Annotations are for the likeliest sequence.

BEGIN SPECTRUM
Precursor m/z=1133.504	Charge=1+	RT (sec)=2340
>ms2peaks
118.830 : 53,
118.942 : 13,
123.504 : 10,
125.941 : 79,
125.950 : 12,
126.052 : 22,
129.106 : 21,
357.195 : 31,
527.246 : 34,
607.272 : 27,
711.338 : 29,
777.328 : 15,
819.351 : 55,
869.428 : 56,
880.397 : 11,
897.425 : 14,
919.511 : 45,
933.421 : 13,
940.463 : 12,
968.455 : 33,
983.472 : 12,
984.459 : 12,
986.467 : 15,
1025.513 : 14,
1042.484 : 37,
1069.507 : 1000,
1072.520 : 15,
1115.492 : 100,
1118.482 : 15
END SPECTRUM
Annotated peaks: b3 at 357.195 | b6 at 711.338 | y6 at 777.328 | a7 at 869.428 | b7-NH3 at 880.397 | b7 at 897.425 | y7 at 933.421 | a8 at 940.463 | b8 at 968.455 | precursor-CH4SO at 1069.507 | precursor-H2O at 1115.492
Matches:
  AERPQEWAM(+15.99) - fairly high
Elemental formula: C48H72N14O16S | Theoretical neutral mass: 1132.4971 Da | Share of listed intensity explained: 73% | Cleavages seen: 5 of 8 | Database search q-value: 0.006 | Species: Homo sapiens | Measured neutral mass: 1132.497 Da | Order not shown by the fragments: A1-E2, P4-E6

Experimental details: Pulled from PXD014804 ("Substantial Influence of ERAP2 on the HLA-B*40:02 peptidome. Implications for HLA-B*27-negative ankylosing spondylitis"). Source organism: Homo sapiens. Sample conditions: strain: HMy2.C1R transfected with HLA-B*40:02; material: B lymphoblastoid cells; extract: HLA class I-bound peptides (W6/32 immunoaffinity, acid elution). These peptides were analyzed without prior protease digestion. How were the spectra acquired? On Q Exactive, using HCD.